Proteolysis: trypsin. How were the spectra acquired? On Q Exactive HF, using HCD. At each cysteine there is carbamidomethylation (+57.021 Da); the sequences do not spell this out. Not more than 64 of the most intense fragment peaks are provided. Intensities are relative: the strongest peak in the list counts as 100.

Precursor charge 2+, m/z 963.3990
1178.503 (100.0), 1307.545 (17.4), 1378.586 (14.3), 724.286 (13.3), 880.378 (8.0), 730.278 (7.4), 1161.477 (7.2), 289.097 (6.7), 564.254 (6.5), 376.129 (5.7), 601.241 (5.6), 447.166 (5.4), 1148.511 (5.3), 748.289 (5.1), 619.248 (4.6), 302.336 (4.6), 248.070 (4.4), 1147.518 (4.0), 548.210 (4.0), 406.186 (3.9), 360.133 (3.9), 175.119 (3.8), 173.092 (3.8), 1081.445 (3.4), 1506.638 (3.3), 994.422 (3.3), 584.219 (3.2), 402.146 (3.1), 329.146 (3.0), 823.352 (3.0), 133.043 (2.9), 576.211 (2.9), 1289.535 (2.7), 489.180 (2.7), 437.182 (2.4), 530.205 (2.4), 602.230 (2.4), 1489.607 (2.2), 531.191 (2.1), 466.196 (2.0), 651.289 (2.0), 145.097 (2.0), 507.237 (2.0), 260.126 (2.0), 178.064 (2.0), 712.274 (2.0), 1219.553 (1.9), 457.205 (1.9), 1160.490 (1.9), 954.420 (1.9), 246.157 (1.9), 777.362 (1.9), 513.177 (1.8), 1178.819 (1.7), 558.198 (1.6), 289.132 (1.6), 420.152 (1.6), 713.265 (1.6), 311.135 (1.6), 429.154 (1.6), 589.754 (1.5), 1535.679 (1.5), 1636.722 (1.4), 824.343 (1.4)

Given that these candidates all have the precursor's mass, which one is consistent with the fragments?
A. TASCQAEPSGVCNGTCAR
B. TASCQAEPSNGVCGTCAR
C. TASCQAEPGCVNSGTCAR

It's B: TASCQAEPSNGVCGTCAR.

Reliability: 99%
Fragment annotation: immonium C(cam) (133.04), a(2) (145.10), b(2) (173.09), y(1) (175.12), y(2) (246.16), internal SC (248.07), b(3) (260.13), internal CQ (289.10), internal QAE-H2O (311.14), internal QAE (329.15), internal CQA (360.13), internal SCQ (376.13), b(4)-H2O (402.15), y(3) (406.19), b(4) (420.15), internal ASCQ (447.17), y(4) (507.24), b(5)-H2O (530.21), b(5)-NH3 (531.19), b(5) (548.21), y(5) (564.25), y(11)++ (589.75), b(6)-H2O (601.24), b(6)-NH3 (602.23), b(6) (619.25), y(6) (724.29), b(7)-H2O (730.28), b(7) (748.29), y(7) (823.35), y(8) (880.38), y(9) (994.42), y(10) (1081.45), y(11)-H2O (1160.49), y(11)-NH3 (1161.48), y(11) (1178.50), y(12)-H2O (1289.54), y(12) (1307.55), y(13) (1378.59), y(14)-NH3 (1489.61), y(14) (1506.64)